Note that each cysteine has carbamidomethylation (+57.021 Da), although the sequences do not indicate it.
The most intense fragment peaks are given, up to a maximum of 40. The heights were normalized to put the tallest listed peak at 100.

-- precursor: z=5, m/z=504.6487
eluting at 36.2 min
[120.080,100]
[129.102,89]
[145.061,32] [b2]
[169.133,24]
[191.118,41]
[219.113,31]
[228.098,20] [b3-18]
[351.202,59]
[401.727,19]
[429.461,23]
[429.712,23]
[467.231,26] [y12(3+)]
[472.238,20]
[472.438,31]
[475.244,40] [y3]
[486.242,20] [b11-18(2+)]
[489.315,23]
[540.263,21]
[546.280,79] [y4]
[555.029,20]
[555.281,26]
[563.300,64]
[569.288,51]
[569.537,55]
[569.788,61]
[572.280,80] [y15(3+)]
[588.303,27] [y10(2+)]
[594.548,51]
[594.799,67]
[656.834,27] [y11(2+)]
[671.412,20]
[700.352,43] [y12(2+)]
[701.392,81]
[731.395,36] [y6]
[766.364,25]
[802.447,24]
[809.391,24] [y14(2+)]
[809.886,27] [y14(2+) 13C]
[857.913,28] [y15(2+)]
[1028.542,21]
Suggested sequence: GSTGSLKSSPSMSHMEALGKAWNR (prob. 90%)
Molecular formula: C105H171N33O35S2
Theoretical neutral mass: 2518.2057 Da
Precursor mass error: +0.6 ppm
Backbone bonds with an ion: 9 of 23
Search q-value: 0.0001
Protein match: Calmodulin-regulated spectrin-associated protein 3 (CAMSAP3, Q9P1Y5)
Residues: 372-395
Organism: Homo sapiens
Precursor neutral mass: 2518.207 Da
Residues the ladder does not order: G1-S2, T3-S9, S11-M12, M15-L18, G19-K20, W22-R24
Likely co-fragmented peptide: FASASIKIAPPETPDSKVR (4+), giving b2 219.11, y4 489.32, y6 701.39, y7 802.45, y9 1028.54

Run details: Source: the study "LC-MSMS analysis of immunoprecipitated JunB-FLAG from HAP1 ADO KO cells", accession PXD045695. The sample originates from Homo sapiens. Recorded for this sample: strain: HAP1; material: cells; genotype: ADO knockout, transfected with JUNB-FLAG plasmid; health: chronic myelogenous leukemia derived cell line; treatment: non-targeting control siRNA; dose: 25 nM siRNA; medium: IMDM; extract: JUNB-FLAG immunoprecipitation (Flag-Trap), Arg-C digest. Instrument: Orbitrap Eclipse, HCD.